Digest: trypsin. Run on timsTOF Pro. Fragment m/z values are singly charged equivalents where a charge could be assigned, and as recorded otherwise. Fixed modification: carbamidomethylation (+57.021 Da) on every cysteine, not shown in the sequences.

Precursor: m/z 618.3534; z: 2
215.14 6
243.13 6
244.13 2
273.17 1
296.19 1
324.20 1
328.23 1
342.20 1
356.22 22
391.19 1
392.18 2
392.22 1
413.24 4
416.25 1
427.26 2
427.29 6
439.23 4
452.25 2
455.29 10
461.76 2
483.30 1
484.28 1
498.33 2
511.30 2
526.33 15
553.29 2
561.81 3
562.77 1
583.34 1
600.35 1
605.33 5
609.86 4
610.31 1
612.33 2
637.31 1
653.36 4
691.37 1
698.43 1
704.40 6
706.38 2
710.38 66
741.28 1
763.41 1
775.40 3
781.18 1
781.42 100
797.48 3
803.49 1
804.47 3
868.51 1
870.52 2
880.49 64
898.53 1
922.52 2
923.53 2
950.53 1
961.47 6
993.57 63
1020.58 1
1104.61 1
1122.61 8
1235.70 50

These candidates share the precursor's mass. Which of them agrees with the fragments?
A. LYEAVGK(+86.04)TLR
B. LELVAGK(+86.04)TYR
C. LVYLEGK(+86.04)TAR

Candidate B: LELVAGK(+86.04)TYR.

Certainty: fairly confident
Assignments: y3 +TYR = 439.23, y4 +K(+86.04) = 653.36, y5 +G = 710.38, y6 +A = 781.42, y7 +V = 880.49, y8 +L = 993.57, y9 +E = 1122.61, y9²⁺ = 561.81, b2 +LE = 243.13, b3 +L = 356.22, b4 +V = 455.29, b5 +A = 526.33, b6 +G = 583.34, b7 +K(+86.04) = 797.48, b8 +T = 898.53, y6-H2O = 763.41, y9-H2O = 1104.61, y9-NH3²⁺ = 553.29, a2 = 215.14, a4 = 427.29, a5 = 498.33, precursor = 1235.70, ELV internal = 342.20, ELVA internal = 413.24